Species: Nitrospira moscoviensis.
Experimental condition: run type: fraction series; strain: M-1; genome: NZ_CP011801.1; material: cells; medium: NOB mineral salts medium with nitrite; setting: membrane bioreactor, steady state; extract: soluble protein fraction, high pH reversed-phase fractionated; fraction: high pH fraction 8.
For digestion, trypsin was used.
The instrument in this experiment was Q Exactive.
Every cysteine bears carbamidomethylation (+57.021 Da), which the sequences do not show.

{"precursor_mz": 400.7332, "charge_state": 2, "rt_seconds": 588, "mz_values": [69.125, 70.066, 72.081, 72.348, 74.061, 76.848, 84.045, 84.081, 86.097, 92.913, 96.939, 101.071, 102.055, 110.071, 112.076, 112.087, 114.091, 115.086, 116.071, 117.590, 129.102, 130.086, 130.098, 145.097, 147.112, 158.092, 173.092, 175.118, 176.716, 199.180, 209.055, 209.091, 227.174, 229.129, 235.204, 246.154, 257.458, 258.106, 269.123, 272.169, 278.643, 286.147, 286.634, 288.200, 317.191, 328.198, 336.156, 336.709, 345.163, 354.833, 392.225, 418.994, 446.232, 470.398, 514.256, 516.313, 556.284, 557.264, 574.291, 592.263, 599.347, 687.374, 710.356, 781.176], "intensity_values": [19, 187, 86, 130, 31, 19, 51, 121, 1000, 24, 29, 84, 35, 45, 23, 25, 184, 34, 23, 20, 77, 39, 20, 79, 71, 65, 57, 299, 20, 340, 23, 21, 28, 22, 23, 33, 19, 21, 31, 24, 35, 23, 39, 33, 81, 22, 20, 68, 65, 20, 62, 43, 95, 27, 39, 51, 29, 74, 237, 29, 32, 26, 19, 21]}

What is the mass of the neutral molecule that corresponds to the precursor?
799.452 Da, which is the difference m/z − 1.00728 multiplied by 2.

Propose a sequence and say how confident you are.
IIQEAAR
ID confidence: confident, 99%

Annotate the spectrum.
86.097 (immonium L/I) | 199.180 (a2) | 175.118 (y1) | 574.291 (y5) | 446.232 (y4) | 101.071 (immonium Q) | 317.191 (y3) | 557.264 (y5-NH3) | 158.092 (y1-NH3) | 84.045 (immonium E-H2O) | 278.643 (y5-H2O(2+)) | 102.055 (immonium E) | 246.154 (y2) | 556.284 (y5-H2O) | 227.174 (b2) | 687.374 (y6) | 112.087 (immonium R-NH3) | 229.129 (y2-NH3) | 258.106 (internal-QE)

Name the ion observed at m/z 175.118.
m/z 175.118 is due to y1, that is, the last residue (R), charge 1+.

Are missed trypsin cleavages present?
None present.

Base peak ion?
That's immonium L/I at m/z 86.097, in other words the immonium ion of leucine or isoleucine.